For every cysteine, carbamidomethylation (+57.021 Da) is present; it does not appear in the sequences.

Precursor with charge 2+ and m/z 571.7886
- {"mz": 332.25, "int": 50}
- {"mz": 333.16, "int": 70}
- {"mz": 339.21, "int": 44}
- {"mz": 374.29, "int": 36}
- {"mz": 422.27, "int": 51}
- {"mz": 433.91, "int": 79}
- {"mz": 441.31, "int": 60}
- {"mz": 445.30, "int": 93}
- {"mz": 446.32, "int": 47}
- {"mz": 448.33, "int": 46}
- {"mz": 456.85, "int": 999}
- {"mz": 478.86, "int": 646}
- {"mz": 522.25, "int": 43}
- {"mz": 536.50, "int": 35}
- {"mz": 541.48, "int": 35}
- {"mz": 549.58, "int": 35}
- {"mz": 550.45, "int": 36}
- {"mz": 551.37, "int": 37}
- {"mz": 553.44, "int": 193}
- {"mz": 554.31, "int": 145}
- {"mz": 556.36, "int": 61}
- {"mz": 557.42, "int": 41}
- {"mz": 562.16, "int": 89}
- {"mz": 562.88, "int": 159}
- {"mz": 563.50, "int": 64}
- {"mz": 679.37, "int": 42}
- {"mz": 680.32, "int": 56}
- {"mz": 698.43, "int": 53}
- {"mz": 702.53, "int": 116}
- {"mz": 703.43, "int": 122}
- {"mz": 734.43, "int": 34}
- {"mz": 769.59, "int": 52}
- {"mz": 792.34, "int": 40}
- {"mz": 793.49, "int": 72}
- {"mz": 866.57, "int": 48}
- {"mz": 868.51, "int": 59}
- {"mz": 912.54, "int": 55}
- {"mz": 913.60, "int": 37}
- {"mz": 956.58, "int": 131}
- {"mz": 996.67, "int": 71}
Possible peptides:
1. DDPLQEAVQK (prob. 0.99)
Theoretical neutral mass: 1141.5615 Da
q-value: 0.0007
Organism: Bacillus subtilis
Precursor neutral mass: 1141.563 Da
Stretches of unproven order: P3-L4, Q5-E6
Ion assignments: 456.85 (y8++), 562.88 (prec-H2O++), 702.53 (y6+), 445.30 (y4+), 996.67 (b9+), 556.36 (y5-H2O+), 441.31 (b4+), 868.51 (b8+), 680.32 (b6-H2O+), 912.54 (y8+), 698.43 (b6+), 769.59 (b7+), 913.60 (y8+ M+1), 551.37 (b5-H2O+), 374.29 (y3+)

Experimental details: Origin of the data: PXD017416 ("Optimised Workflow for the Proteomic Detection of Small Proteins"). Source organism: Bacillus subtilis subsp. subtilis str. 168. Recorded for this sample: strain: 168 trp+; material: cells (intracellular proteins); extract: Lys-C digest; method: LTQ Orbitrap Elite, CID. Fragmented by CID. The fragment scans are low resolution (about ±0.5 m/z).